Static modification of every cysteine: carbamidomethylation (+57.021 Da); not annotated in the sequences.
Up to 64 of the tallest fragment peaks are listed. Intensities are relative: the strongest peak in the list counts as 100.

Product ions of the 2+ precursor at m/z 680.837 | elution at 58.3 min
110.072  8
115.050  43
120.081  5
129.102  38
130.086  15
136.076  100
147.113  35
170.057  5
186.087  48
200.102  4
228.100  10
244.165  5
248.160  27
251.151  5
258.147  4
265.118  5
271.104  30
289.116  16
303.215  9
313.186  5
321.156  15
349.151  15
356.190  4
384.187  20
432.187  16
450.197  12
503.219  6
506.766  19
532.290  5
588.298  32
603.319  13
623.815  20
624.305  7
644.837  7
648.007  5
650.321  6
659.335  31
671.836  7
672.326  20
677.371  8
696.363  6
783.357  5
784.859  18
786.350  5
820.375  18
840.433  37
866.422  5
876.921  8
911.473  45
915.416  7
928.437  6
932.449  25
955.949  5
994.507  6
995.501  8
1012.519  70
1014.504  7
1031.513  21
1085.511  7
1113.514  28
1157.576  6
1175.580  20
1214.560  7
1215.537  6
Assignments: 147.113 = y1 +K; 248.160 = y2 +T; 677.371 = y5 +RCL; 840.433 = y6 +Y; 911.473 = y7 +A; 1012.519 = y8 +T; 506.766 = y8²⁺; 1175.580 = y9 +Y; 588.298 = y9²⁺; 623.815 = y10²⁺ +A; 115.050 = b1 +[+43.0058]-A; 186.087 = b2 +A; 349.151 = b3 +Y; 450.197 = b4 +T; 1113.514 = b9; 1214.560 = b10 +T; 129.102 = y1-H2O; 130.086 = y1-NH3; 994.507 = y8-H2O; 995.501 = y8-NH3; 1157.576 = y9-H2O; 432.187 = b4-H2O; 503.219 = b5-H2O; 321.156 = a3; 1085.511 = a9; 671.836 = p-H2O²⁺; 672.326 = p-NH3²⁺; 265.118 = internal YT; 136.076 = imm. Y
Rank 1: [+43.0058]-AAYTAYRCLTK
Chance of being right: 99%
Modifications: carbamylation on the N-terminus; Molecular formula: C59H93N17O18S; Intensity explained: 67%; Bond coverage: 8 of 10

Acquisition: The sample was prepared from Homo sapiens. Sample details: strain: U2OS; extract: His10-SUMO-2 conjugate purification (denaturing). Protein digestion was performed with trypsin. How were the ions fragmented? By HCD.